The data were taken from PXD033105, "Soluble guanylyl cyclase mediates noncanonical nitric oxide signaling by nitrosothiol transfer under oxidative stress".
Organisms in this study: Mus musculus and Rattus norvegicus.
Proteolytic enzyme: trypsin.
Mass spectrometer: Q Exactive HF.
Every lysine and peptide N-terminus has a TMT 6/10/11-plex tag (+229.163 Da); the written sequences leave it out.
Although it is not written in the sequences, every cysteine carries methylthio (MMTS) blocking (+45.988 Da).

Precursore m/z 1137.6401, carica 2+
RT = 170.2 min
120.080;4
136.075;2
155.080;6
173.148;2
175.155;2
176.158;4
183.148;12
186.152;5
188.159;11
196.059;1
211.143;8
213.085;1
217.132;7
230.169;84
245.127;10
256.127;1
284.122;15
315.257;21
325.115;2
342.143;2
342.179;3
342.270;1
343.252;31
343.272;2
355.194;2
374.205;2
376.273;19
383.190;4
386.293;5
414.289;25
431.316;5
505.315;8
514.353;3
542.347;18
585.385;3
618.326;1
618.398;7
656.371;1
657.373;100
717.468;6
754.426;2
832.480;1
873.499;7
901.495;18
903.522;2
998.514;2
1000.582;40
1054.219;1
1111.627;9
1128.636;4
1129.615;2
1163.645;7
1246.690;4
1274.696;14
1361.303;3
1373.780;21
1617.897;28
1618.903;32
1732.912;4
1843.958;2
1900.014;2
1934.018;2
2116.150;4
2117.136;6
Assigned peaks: imm(F) (120.08), imm(Y) (136.08), internal PG (155.08), internal PL-CO (183.15), internal PL (211.14), internal DP (213.09), internal PF-CO (217.13), tag ion (230.17), internal PF (245.13), internal PGE (284.12), a1 (315.26), internal PFP (342.18), b1 (343.25), internal PLY (374.21), y1 (376.27), internal PGEV (383.19), a2 (386.29), b2 (414.29), y2 (505.32), a3 (514.35), b3 (542.35), internal PFPLY (618.33), y3 (618.40), b4 (657.37), y4 (717.47), b5 (754.43), a6 (873.50), b6 (901.50), y6 (903.52), y7 (1000.58), b8 (1111.63), prec-H2O²⁺ (1128.64), y8 (1163.65), a9 (1246.69), b9 (1274.70), y10 (1373.78), y12 (1617.90), y12+i (1618.90), y13 (1732.91), y14-NH3 (1843.96)
Possible peptides:
- LAQDPFPLYPGEVLEK (prob. 99%)
Modifications: only the fixed ones | Elemental formula: C102[13C]8H170N20[15N]2O29 | Precursor mass error: -2.5 ppm | Share of listed intensity explained: 90% | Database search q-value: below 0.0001